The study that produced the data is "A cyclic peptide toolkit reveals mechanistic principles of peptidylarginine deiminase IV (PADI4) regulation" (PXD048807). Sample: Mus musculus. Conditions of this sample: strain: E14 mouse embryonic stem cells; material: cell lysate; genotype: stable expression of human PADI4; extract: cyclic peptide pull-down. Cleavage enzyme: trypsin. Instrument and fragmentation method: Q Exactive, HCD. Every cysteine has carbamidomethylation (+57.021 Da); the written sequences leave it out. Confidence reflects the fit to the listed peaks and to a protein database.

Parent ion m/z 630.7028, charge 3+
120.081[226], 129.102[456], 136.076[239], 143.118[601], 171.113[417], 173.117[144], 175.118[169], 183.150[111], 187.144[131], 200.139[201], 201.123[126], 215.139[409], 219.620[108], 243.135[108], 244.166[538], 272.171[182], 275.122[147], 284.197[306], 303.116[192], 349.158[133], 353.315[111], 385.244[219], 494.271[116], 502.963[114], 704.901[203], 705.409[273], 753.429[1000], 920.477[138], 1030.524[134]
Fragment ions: 244.166 = y2 | 704.901 = y13++ | 171.113 = b2 | 284.197 = b3 | 385.244 = b4 | 129.102 = y1-H2O | 143.118 = a2 | 187.144 = int(LT-CO) | 200.139 = int(AK) | 215.139 = int(LT) | 243.135 = int(LE) | 705.409 = y13++ iso1
Peptide call: GLLTPPSSPLELLEAKPK 0.90
Calculated mass: 1889.0874 Da
Bond coverage: 5 of 17
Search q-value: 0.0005
Observed mass: 1889.087 Da
Order not shown by the fragments: G1-L2, P6-K16, P17-K18